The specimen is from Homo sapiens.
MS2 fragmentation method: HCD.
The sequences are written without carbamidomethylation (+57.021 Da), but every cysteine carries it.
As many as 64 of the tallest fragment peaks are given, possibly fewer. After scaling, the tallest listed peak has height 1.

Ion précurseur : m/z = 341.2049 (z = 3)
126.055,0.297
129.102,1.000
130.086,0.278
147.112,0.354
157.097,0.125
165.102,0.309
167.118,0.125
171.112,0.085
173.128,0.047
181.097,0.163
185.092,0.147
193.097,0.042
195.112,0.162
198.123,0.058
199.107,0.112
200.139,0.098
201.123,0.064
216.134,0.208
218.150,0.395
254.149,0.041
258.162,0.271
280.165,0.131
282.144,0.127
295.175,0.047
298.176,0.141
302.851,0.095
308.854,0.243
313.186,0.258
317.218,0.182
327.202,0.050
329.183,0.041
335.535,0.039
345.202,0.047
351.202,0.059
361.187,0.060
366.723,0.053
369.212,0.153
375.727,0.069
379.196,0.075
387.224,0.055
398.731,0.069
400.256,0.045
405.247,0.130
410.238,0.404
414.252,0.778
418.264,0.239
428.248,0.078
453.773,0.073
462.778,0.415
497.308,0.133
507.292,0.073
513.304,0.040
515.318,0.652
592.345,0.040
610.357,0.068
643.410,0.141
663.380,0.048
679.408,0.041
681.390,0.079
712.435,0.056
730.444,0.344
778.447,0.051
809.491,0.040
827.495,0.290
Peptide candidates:
1) PPPSKPTVAK | confident, 99%
Calculated monoisotopic mass: 1020.5968 Da | Protein match: bMERB domain-containing protein 1 (BMERB1, Q96MC5) | Location: 177-186 | Order taken from the database: none
Interpreted peaks:
126.055,0.297 none
129.102,1.000 y(1)-H2O
130.086,0.278 y(1)-NH3
147.112,0.354 y(1)
157.097,0.125 int PS-CO
165.102,0.309 none
167.118,0.125 a(2)
171.112,0.085 int VA
173.128,0.047 none
181.097,0.163 int PT-H2O
185.092,0.147 int PS
193.097,0.042 none
195.112,0.162 b(2)
198.123,0.058 int SK-H2O
199.107,0.112 int PT
200.139,0.098 y(2)-H2O
201.123,0.064 y(2)-NH3
216.134,0.208 int SK
218.150,0.395 y(2)
254.149,0.041 b(5) 2+
258.162,0.271 y(5) 2+
280.165,0.131 int PTV-H2O
282.144,0.127 int PPS
295.175,0.047 int PSK-H2O
298.176,0.141 int PTV
302.851,0.095 none
308.854,0.243 y(9) 3+
313.186,0.258 int PSK
317.218,0.182 y(3)
327.202,0.050 int KPT
329.183,0.041 none
335.535,0.039 none
345.202,0.047 none
351.202,0.059 a(4)
361.187,0.060 b(4)-H2O
366.723,0.053 none
369.212,0.153 int PTVA
375.727,0.069 none
379.196,0.075 b(4)
387.224,0.055 none
398.731,0.069 none
400.256,0.045 y(4)-H2O
405.247,0.130 y(8)-H2O 2+
410.238,0.404 int PPSK
414.252,0.778 y(8) 2+
418.264,0.239 y(4)
428.248,0.078 none
453.773,0.073 y(9)-H2O 2+
462.778,0.415 y(9) 2+
497.308,0.133 y(5)-H2O
507.292,0.073 b(5)
513.304,0.040 none
515.318,0.652 y(5)
592.345,0.040 none
610.357,0.068 int PSKPTV
643.410,0.141 y(6)
663.380,0.048 none
679.408,0.041 none
681.390,0.079 none
712.435,0.056 y(7)-H2O
730.444,0.344 y(7)
778.447,0.051 none
809.491,0.040 y(8)-H2O
827.495,0.290 y(8)